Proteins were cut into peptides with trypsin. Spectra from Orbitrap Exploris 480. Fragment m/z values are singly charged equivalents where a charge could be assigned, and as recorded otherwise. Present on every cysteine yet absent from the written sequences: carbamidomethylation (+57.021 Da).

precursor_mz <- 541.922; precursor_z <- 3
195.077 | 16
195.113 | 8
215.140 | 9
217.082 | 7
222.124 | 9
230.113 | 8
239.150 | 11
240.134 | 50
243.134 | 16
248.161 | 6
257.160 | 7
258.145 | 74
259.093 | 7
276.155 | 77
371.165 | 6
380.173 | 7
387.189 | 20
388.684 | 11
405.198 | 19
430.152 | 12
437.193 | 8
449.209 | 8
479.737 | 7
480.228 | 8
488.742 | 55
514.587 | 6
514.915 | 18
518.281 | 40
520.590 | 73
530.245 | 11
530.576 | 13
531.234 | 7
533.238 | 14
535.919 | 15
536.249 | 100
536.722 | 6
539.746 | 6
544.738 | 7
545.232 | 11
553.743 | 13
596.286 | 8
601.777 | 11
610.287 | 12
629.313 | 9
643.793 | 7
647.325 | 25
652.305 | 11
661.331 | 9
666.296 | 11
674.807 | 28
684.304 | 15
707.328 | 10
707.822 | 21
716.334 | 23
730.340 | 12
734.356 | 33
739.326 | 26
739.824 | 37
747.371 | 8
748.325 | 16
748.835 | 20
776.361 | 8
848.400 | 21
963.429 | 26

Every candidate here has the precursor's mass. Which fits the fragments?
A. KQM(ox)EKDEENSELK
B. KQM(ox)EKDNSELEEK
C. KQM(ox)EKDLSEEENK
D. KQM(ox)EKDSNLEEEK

B (KQM(ox)EKDNSELEEK).

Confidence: firm
Assigned peaks:
215.140 → EL-CO internal
217.082 → SE internal
239.150 → b2-H2O
240.134 → b2-NH3
243.134 → EL internal
257.160 → b2
258.145 → y2-H2O
259.093 → EE internal
276.155 → y2
380.173 → b6-NH3++
387.189 → y3-H2O
388.684 → b6++
405.198 → y3
437.193 → b7-NH3++
518.281 → y4
520.590 → precursor-CH4SO+++
533.238 → b4
535.919 → precursor-H2O+++
536.249 → precursor-NH3+++
544.738 → b9-H2O++
545.232 → b9-NH3++
553.743 → b9++
601.777 → b10-NH3++
610.287 → b10++
629.313 → y5-H2O
647.325 → y5
652.305 → y11-CH4SO++
661.331 → b5
666.296 → b11-NH3++
674.807 → b11++
684.304 → y11++
716.334 → y12-CH4SO++
734.356 → y6
739.326 → b12++
739.824 → y12-NH3++
748.325 → y12++
776.361 → b6
848.400 → y7
963.429 → y8